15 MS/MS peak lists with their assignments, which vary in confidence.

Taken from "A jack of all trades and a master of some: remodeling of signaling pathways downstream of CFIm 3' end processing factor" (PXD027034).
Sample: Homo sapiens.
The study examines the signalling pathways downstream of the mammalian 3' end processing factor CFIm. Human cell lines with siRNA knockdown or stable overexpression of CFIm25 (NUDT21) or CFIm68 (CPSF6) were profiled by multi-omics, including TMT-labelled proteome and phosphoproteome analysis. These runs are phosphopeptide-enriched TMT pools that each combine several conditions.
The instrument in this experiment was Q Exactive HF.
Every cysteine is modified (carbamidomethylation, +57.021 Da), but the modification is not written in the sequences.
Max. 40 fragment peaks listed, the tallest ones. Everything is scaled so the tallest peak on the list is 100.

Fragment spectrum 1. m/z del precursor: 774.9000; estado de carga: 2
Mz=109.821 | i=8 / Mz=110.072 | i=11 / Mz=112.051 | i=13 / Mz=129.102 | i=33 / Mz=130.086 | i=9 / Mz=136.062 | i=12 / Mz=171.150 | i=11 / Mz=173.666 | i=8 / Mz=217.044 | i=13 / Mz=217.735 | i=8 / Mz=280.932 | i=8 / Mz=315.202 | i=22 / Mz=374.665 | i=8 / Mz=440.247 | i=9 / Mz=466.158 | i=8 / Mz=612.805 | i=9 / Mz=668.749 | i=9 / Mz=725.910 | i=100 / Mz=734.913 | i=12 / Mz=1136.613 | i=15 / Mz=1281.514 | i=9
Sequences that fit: unidentified
Observed mass: 1547.785 Da

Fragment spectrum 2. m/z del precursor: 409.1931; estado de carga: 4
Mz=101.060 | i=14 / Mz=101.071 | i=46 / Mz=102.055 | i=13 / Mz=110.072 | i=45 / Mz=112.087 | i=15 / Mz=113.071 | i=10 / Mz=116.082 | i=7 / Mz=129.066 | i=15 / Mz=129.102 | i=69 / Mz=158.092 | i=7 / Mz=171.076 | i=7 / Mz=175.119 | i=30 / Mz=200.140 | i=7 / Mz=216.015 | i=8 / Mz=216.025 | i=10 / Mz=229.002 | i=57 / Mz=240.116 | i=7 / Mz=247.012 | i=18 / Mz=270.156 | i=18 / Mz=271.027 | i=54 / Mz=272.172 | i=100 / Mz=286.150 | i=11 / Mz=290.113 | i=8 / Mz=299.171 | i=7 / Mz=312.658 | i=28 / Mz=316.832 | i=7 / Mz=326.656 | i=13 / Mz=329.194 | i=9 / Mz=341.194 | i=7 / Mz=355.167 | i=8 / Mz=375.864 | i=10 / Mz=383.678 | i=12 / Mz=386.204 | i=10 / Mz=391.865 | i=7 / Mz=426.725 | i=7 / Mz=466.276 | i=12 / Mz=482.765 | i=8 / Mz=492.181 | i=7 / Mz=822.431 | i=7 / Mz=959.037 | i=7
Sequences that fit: unassigned
Observed mass: 1632.743 Da

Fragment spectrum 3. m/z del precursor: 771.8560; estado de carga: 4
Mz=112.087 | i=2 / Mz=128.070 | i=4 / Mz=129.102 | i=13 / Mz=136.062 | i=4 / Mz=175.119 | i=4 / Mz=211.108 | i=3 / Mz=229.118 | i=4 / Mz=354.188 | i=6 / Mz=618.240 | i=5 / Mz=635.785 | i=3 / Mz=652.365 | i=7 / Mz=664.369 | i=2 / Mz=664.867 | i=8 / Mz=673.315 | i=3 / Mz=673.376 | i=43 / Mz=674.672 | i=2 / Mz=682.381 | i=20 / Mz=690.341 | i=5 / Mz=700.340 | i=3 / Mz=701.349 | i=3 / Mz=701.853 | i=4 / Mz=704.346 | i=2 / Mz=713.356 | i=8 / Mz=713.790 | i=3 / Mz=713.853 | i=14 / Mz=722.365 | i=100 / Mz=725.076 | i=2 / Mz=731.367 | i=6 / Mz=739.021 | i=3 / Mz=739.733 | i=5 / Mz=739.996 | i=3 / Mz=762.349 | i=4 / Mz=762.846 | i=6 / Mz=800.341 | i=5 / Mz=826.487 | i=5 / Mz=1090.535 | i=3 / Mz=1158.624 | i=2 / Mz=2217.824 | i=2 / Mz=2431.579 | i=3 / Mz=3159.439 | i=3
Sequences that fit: no reliable match
Observed mass: 3083.395 Da

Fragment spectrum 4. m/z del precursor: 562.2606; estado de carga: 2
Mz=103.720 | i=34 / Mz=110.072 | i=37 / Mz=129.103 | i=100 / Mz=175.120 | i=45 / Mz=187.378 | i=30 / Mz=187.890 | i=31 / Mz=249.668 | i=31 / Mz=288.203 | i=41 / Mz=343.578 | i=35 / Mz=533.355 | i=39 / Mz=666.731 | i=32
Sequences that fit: none found
Observed mass: 1122.507 Da

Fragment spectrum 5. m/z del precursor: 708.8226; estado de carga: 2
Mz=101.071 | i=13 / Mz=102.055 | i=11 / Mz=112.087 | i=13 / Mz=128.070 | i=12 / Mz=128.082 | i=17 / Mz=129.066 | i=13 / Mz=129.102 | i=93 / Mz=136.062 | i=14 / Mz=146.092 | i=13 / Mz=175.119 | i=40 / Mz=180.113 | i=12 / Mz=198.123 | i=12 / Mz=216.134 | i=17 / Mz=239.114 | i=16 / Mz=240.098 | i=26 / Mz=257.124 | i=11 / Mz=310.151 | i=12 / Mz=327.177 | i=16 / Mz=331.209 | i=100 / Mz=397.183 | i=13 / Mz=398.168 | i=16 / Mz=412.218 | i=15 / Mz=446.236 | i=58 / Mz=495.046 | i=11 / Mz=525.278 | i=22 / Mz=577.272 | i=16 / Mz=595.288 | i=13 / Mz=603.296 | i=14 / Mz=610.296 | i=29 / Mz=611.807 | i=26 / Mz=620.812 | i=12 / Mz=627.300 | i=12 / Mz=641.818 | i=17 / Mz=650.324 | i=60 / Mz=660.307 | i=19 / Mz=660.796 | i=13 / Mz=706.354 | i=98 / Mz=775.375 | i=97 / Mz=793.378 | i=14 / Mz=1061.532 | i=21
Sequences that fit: no confident match
Observed mass: 1415.631 Da

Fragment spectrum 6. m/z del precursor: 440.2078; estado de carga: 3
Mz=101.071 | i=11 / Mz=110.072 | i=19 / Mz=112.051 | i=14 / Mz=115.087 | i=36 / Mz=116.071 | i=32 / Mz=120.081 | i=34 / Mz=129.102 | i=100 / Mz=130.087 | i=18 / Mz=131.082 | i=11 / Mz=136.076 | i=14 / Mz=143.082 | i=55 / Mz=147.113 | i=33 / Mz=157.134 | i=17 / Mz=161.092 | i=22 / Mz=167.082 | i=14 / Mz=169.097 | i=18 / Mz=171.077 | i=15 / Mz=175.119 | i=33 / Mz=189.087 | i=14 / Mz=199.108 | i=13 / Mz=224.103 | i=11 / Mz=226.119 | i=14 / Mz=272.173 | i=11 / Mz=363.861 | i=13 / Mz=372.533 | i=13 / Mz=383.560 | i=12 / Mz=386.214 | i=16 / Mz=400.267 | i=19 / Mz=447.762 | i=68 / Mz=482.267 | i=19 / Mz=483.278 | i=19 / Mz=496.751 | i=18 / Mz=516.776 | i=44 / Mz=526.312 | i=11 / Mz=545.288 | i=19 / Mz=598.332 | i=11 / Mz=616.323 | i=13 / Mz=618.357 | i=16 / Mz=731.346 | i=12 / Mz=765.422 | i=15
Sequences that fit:
1. STS[+79.9663]PTFNKQTK (0.95)
Observed mass: 1317.602 Da
Order not shown by the fragments: S1-T2, P4-T5, N7-T10
Fragment annotation:
Mz=101.071 | i=11 | ion=imm Q / Mz=110.072 | i=19 | ion=unknown / Mz=112.051 | i=14 | ion=unknown / Mz=115.087 | i=36 | ion=unknown / Mz=116.071 | i=32 | ion=y2-17^2 / Mz=120.081 | i=34 | ion=imm F / Mz=129.102 | i=100 | ion=y1-18 / Mz=130.087 | i=18 | ion=y1-17 / Mz=131.082 | i=11 | ion=unknown / Mz=136.076 | i=14 | ion=unknown / Mz=143.082 | i=55 | ion=unknown / Mz=147.113 | i=33 | ion=y1 / Mz=157.134 | i=17 | ion=unknown / Mz=161.092 | i=22 | ion=a2 / Mz=167.082 | i=14 | ion=unknown / Mz=169.097 | i=18 | ion=unknown / Mz=171.077 | i=15 | ion=b2-18 / Mz=175.119 | i=33 | ion=unknown / Mz=189.087 | i=14 | ion=b2 / Mz=199.108 | i=13 | ion=unknown / Mz=224.103 | i=11 | ion=unknown / Mz=226.119 | i=14 | ion=unknown / Mz=272.173 | i=11 | ion=unknown / Mz=363.861 | i=13 | ion=unknown / Mz=372.533 | i=13 | ion=unknown / Mz=383.560 | i=12 | ion=unknown / Mz=386.214 | i=16 | ion=unknown / Mz=400.267 | i=19 | ion=unknown / Mz=447.762 | i=68 | ion=unknown / Mz=482.267 | i=19 | ion=y8^2 / Mz=483.278 | i=19 | ion=unknown / Mz=496.751 | i=18 | ion=unknown / Mz=516.776 | i=44 | ion=y9-98^2 / Mz=526.312 | i=11 | ion=unknown / Mz=545.288 | i=19 | ion=unknown / Mz=598.332 | i=11 | ion=unknown / Mz=616.323 | i=13 | ion=unknown / Mz=618.357 | i=16 | ion=y5 / Mz=731.346 | i=12 | ion=unknown / Mz=765.422 | i=15 | ion=y6

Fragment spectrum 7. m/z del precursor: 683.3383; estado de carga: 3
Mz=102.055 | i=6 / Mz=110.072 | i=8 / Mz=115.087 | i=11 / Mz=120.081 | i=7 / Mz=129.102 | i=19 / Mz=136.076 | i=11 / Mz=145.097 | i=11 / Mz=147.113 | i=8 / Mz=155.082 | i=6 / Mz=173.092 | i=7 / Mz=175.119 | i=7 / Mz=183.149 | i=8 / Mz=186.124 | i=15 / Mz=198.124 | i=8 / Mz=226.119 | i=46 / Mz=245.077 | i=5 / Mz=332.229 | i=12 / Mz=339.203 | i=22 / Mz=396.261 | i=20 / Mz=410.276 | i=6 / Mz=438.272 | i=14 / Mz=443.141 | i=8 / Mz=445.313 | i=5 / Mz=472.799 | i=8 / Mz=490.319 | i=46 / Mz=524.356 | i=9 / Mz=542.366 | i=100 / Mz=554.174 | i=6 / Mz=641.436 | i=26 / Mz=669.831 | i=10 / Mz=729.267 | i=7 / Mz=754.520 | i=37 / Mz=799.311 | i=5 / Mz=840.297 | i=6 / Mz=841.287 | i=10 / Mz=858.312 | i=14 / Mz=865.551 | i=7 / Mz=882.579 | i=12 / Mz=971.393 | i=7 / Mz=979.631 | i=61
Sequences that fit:
1. ATNES[+79.9663]EDEIPQLVPIGKK (0.85)
2. AT[+79.9663]NESEDEIPQLVPIGKK (0.15)
Observed mass: 2046.993 Da
Order not shown by the fragments: A1-T2, N3-I9, G16-K17
Fragment annotation, taking the likeliest candidate:
Mz=102.055 | i=6 | ion=imm E / Mz=110.072 | i=8 | ion=unknown / Mz=115.087 | i=11 | ion=unknown / Mz=120.081 | i=7 | ion=unknown / Mz=129.102 | i=19 | ion=y1-18 / Mz=136.076 | i=11 | ion=unknown / Mz=145.097 | i=11 | ion=a2 / Mz=147.113 | i=8 | ion=y1 / Mz=155.082 | i=6 | ion=b2-18 / Mz=173.092 | i=7 | ion=b2 / Mz=175.119 | i=7 | ion=unknown / Mz=183.149 | i=8 | ion=unknown / Mz=186.124 | i=15 | ion=internal GK / Mz=198.124 | i=8 | ion=internal PQ-28 / Mz=226.119 | i=46 | ion=internal PQ / Mz=245.077 | i=5 | ion=internal ED / Mz=332.229 | i=12 | ion=y3 / Mz=339.203 | i=22 | ion=internal IPQ / Mz=396.261 | i=20 | ion=internal PIGK / Mz=410.276 | i=6 | ion=unknown / Mz=438.272 | i=14 | ion=internal PQLV / Mz=443.141 | i=8 | ion=unknown / Mz=445.313 | i=5 | ion=y4 / Mz=472.799 | i=8 | ion=unknown / Mz=490.319 | i=46 | ion=y9^2 / Mz=524.356 | i=9 | ion=unknown / Mz=542.366 | i=100 | ion=y5 / Mz=554.174 | i=6 | ion=unknown / Mz=641.436 | i=26 | ion=y6 / Mz=669.831 | i=10 | ion=unknown / Mz=729.267 | i=7 | ion=b7-98 / Mz=754.520 | i=37 | ion=y7 / Mz=799.311 | i=5 | ion=unknown / Mz=840.297 | i=6 | ion=unknown / Mz=841.287 | i=10 | ion=unknown / Mz=858.312 | i=14 | ion=b8-98 / Mz=865.551 | i=7 | ion=y8-17 / Mz=882.579 | i=12 | ion=y8 / Mz=971.393 | i=7 | ion=b9-98 / Mz=979.631 | i=61 | ion=y9

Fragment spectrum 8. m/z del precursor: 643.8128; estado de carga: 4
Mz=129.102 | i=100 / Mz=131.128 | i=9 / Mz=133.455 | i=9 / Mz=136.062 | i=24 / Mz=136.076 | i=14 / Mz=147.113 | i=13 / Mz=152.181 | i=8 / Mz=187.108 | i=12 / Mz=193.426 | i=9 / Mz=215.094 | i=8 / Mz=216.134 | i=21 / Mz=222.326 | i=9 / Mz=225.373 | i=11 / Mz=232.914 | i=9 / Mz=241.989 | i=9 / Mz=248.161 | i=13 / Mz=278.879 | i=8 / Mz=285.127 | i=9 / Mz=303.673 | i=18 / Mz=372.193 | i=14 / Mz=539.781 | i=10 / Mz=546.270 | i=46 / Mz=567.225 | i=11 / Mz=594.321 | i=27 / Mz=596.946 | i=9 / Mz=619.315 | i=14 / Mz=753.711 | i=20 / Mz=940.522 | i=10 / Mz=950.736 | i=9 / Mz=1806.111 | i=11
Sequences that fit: unidentified
Observed mass: 2571.222 Da

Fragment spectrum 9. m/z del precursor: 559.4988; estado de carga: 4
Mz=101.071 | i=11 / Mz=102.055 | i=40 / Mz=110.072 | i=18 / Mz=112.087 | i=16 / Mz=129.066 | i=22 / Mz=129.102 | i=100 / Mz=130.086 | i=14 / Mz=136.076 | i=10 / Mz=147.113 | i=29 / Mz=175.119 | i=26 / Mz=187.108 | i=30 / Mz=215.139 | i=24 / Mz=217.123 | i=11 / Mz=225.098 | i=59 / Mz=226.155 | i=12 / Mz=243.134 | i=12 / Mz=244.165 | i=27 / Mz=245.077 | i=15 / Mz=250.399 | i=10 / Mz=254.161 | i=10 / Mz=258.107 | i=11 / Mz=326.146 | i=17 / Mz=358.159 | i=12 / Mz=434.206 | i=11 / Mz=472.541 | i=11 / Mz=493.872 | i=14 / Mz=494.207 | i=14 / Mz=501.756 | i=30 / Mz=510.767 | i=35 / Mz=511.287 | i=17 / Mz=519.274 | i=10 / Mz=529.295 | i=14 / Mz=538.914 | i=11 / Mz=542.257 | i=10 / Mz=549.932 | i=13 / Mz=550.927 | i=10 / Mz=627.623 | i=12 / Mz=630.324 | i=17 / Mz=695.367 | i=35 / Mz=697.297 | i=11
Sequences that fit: unassigned
Observed mass: 2233.966 Da

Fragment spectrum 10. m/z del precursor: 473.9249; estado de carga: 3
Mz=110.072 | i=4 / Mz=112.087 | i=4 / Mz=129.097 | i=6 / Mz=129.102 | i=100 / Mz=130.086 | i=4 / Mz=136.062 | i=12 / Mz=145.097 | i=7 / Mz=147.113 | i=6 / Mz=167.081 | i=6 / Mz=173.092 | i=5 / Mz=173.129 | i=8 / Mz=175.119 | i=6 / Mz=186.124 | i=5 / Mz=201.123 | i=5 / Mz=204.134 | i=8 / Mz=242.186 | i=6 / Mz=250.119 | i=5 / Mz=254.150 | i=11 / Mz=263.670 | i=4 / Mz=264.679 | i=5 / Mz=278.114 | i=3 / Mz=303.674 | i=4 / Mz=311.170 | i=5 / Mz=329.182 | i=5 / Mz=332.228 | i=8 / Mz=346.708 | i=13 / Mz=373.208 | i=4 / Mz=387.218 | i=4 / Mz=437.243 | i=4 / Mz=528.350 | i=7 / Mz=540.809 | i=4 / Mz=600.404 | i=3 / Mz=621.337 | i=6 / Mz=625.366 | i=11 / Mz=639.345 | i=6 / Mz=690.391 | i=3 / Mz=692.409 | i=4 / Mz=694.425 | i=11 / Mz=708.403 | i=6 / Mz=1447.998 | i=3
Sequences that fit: no peptide assigned
Observed mass: 1418.753 Da

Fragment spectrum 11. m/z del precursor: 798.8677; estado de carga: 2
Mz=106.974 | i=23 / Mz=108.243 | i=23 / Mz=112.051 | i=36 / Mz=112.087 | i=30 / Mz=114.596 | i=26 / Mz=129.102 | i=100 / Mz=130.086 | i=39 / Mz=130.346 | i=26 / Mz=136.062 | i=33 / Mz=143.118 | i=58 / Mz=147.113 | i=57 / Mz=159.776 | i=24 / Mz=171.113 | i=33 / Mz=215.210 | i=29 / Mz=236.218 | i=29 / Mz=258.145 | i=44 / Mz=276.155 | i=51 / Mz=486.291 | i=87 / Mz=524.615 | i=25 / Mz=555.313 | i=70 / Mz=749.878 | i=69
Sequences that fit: none found
Observed mass: 1595.721 Da

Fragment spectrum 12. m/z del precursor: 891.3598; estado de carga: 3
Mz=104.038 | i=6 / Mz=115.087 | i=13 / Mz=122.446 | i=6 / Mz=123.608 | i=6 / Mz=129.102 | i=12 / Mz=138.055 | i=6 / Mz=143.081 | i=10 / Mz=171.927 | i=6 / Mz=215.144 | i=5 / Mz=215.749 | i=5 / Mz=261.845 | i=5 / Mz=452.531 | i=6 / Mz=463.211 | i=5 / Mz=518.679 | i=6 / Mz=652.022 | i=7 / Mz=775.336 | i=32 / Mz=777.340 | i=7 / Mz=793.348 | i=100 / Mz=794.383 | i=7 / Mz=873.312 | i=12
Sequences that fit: none found
Observed mass: 2671.058 Da

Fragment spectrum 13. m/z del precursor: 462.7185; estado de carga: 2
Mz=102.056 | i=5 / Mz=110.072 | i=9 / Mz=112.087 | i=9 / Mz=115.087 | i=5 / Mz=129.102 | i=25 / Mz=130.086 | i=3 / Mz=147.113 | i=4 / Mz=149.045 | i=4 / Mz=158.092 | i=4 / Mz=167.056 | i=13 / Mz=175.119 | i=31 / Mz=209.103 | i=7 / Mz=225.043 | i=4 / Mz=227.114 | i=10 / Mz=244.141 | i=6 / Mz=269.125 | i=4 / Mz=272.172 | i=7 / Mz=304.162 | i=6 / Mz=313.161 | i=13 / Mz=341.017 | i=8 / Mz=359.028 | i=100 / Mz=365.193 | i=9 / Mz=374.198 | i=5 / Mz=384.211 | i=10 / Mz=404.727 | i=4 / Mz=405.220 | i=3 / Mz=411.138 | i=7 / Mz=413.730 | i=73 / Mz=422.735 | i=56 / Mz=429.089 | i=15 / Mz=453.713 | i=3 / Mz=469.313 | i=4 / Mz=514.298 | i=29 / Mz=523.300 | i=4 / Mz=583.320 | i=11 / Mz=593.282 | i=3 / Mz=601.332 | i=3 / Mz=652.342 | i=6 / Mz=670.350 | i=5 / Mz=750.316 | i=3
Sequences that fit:
1. SRS[+79.9663]ELPR (0.90)
2. S[+79.9663]RSPIER (0.10)
Observed mass: 923.422 Da
Order not shown by the fragments: S1-R2, E4-L5
Fragment annotation, taking the likeliest candidate:
Mz=102.056 | i=5 | ion=imm E / Mz=110.072 | i=9 | ion=unknown / Mz=112.087 | i=9 | ion=imm R-17 / Mz=115.087 | i=5 | ion=unknown / Mz=129.102 | i=25 | ion=unknown / Mz=130.086 | i=3 | ion=unknown / Mz=147.113 | i=4 | ion=unknown / Mz=149.045 | i=4 | ion=unknown / Mz=158.092 | i=4 | ion=y1-17 / Mz=167.056 | i=13 | ion=unknown / Mz=175.119 | i=31 | ion=y1 / Mz=209.103 | i=7 | ion=unknown / Mz=225.043 | i=4 | ion=unknown / Mz=227.114 | i=10 | ion=b2-17 / Mz=244.141 | i=6 | ion=b2 / Mz=269.125 | i=4 | ion=unknown / Mz=272.172 | i=7 | ion=y2 / Mz=304.162 | i=6 | ion=unknown / Mz=313.161 | i=13 | ion=b3-98 / Mz=341.017 | i=8 | ion=unknown / Mz=359.028 | i=100 | ion=unknown / Mz=365.193 | i=9 | ion=unknown / Mz=374.198 | i=5 | ion=unknown / Mz=384.211 | i=10 | ion=unknown / Mz=404.727 | i=4 | ion=unknown / Mz=405.220 | i=3 | ion=unknown / Mz=411.138 | i=7 | ion=b3 / Mz=413.730 | i=73 | ion=p-98^2 / Mz=422.735 | i=56 | ion=unknown / Mz=429.089 | i=15 | ion=unknown / Mz=453.713 | i=3 | ion=p-18^2 / Mz=469.313 | i=4 | ion=unknown / Mz=514.298 | i=29 | ion=y4 / Mz=523.300 | i=4 | ion=unknown / Mz=583.320 | i=11 | ion=y5-98 / Mz=593.282 | i=3 | ion=unknown / Mz=601.332 | i=3 | ion=unknown / Mz=652.342 | i=6 | ion=b6-98 / Mz=670.350 | i=5 | ion=unknown / Mz=750.316 | i=3 | ion=b6

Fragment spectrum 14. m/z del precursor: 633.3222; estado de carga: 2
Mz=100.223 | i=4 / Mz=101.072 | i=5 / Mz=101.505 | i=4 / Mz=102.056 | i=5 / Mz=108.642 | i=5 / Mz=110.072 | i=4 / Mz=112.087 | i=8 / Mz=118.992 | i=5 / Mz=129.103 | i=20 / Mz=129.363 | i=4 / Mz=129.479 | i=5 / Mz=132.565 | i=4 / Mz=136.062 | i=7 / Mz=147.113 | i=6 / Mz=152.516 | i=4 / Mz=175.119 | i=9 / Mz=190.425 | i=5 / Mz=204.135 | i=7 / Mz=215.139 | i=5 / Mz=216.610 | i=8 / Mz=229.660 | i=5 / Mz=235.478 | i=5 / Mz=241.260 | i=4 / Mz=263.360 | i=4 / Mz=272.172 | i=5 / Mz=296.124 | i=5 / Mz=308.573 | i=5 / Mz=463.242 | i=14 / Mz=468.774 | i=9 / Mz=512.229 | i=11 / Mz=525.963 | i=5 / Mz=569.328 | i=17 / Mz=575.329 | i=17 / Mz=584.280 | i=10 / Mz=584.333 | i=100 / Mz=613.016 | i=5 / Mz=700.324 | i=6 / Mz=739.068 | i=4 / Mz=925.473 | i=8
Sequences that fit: no confident match
Observed mass: 1264.630 Da

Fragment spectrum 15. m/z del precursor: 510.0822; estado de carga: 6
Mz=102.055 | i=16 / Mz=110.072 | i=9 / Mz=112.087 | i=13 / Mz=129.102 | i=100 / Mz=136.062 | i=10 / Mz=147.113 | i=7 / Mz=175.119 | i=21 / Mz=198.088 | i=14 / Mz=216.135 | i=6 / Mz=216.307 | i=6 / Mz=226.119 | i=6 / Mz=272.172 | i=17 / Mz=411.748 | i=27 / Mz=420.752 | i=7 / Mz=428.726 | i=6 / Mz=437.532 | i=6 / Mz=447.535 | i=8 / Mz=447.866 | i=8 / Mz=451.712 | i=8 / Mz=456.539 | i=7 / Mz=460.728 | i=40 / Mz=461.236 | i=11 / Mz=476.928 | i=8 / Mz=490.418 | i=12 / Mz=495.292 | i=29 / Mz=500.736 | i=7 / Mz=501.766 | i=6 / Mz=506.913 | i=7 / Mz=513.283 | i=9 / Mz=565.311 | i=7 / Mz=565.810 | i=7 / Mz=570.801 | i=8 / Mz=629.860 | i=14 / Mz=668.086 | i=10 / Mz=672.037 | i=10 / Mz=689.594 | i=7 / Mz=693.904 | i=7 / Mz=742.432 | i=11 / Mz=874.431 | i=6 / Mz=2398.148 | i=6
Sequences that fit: unassigned
Observed mass: 3054.450 Da